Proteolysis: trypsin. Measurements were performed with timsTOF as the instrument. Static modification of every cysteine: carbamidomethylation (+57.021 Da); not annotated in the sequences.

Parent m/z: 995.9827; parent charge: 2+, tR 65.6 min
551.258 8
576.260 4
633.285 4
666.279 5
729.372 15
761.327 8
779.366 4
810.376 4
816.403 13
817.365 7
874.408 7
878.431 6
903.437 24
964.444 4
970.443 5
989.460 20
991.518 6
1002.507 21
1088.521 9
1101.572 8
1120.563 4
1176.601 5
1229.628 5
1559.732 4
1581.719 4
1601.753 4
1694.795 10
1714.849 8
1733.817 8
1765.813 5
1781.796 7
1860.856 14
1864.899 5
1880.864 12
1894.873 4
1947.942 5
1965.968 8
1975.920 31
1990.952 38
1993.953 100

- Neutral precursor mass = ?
  First m/z − 1.00728, then × 2: 1989.951 Da.

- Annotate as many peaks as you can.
  729.37 y7; 816.40 y8 +S; 903.44 y9 +S; 1002.51 y10 +V; 1101.57 y11 +V; 1229.63 y12 +Q; 1601.75 y16; 1714.85 y17 +L; 576.26 b5; 633.29 b6 +G; 989.46 b9 +EQV; 1088.52 b10 +V; 1990.95 precursor

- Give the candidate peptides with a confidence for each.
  {"EFLDAGEQVVSSPADVAEK": 0.99}

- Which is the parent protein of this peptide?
  3-hydroxyisobutyrate dehydrogenase, mitochondrial (HIBADH, Q2HJD7), residues 77 to 95.

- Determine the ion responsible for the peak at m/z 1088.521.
  m/z 1088.521 is b10: the first 10 residues (EFLDAGEQVV), charge 1+.

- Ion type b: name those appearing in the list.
  b5, b6, b9 and b10.

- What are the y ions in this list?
  y7, y8, y9, y10, y11, y12, y16 and y17.